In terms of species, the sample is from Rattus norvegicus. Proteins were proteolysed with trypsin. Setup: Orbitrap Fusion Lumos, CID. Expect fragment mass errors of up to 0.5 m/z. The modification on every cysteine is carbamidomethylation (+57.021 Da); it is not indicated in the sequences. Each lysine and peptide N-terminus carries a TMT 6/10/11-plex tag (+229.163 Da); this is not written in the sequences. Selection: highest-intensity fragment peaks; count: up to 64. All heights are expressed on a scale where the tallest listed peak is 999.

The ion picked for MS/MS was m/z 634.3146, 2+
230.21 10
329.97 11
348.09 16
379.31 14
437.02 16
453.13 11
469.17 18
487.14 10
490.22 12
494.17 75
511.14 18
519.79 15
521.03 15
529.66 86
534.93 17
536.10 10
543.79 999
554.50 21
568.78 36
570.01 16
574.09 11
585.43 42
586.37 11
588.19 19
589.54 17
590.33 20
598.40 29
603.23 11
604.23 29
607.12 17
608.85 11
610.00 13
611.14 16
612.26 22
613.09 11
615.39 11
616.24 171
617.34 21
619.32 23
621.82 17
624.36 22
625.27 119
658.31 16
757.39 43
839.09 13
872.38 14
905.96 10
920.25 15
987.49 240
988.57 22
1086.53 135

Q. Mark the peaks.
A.
ion	m/z
precursor-18^2+	625.27
b5	757.39
b7	987.49
b7 13C	988.57
b8	1086.53

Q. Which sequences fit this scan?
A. LGEEVDDVY
Conf.: firm, 99%
Next best: none in contention